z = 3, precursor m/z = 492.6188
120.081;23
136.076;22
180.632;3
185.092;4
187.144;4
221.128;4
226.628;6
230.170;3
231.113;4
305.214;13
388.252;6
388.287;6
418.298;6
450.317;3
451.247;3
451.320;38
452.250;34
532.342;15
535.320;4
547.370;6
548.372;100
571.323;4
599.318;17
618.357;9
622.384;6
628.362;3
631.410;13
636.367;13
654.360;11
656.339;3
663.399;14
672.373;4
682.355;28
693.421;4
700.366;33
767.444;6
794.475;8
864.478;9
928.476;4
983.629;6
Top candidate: [TMTpro]-M[Oxidation]FTIDPK[TMTpro]
Certainty: 99%
PTMs: a TMTpro tag on the N-terminus, oxidation on M1 and a TMTpro tag on K7; Error: -0.3 ppm; Explained intensity: 67%; Bonds covered: 6 of 6; Protein: Microtubule-associated protein 2 (Map2, P15146); Location: 662-668; Measured neutral mass: 1474.835 Da; Residues the ladder does not order: none
Peaks accounted for: 451.32 -> y1 +K[TMTpro]; 548.37 -> y2 +P; 663.40 -> y3 +D; 452.25 -> b1 +[TMTpro]-M[Oxidation]; 599.32 -> b2 +F; 700.37 -> b3 +T; 928.48 -> b5 +ID; 535.32 -> b2-64; 636.37 -> b3-64; 682.36 -> b3-18; 864.48 -> b5-64; 571.32 -> a2; 672.37 -> a3; 120.08 -> F immonium; 305.21 -> cleaved tag
Likely co-fragmented peptide: [TMTpro]-INVYYNEAAGNK[TMTpro], 4+, precursor 491.77. Ions: 532.34 -> b2; 622.38 -> y3; 631.41 -> b3; 693.42 -> y4; 794.48 -> b4

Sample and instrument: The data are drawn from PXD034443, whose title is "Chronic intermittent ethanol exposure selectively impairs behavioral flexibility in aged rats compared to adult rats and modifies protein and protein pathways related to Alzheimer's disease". Derived from Rattus norvegicus. Experimental condition: material: hippocampus; time: aged (70 weeks old at start); tmt mix: ethanol gavage and water gavage rats; fraction: 8. The proteins underwent trypsin digestion. Instrument for these spectra: Q Exactive HF.